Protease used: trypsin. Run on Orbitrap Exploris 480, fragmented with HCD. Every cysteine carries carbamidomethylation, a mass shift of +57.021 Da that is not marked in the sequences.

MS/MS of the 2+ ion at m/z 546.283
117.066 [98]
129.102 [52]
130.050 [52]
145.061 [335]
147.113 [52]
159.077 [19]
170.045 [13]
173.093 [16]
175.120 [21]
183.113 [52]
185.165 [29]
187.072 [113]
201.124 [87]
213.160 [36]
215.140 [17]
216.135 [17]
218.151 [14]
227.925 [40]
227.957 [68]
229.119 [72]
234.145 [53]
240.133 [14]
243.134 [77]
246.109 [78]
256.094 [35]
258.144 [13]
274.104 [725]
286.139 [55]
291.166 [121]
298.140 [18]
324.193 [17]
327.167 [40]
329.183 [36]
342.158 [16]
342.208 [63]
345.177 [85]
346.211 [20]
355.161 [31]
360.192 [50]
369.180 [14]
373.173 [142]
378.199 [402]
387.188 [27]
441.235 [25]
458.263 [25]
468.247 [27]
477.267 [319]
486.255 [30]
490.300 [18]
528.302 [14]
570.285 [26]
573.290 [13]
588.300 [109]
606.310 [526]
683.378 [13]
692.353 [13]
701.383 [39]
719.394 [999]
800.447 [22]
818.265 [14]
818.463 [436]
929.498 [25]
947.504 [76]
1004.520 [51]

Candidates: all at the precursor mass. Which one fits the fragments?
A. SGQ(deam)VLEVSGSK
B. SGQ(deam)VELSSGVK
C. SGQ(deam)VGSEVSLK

A, which is SGQ(deam)VLEVSGSK. Totals of matched b and y ions: 14 for A, 9 for B and 8 for C.

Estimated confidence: high
Marked peaks: [(147.113, "y1"), (234.145, "y2"), (291.166, "y3"), (378.199, "y4"), (477.267, "y5"), (606.310, "y6"), (719.394, "y7"), (818.463, "y8"), (947.504, "y9"), (1004.520, "y10"), (145.061, "b2"), (274.104, "b3"), (373.173, "b4"), (486.255, "b5"), (129.102, "y1-H2O"), (216.135, "y2-H2O"), (360.192, "y4-H2O"), (588.300, "y6-H2O"), (701.383, "y7-H2O"), (800.447, "y8-H2O"), (929.498, "y9-H2O"), (256.094, "b3-H2O"), (355.161, "b4-H2O"), (468.247, "b5-H2O"), (117.066, "a2"), (246.109, "a3"), (345.177, "a4"), (458.263, "a5"), (159.077, "int GQ(deam)-CO"), (185.165, "int VL-CO"), (187.072, "int GQ(deam)"), (201.124, "int Q(deam)V-CO"), (213.160, "int VL"), (215.140, "int LE-CO"), (229.119, "int Q(deam)V"), (243.134, "int LE"), (286.139, "int GQ(deam)V")]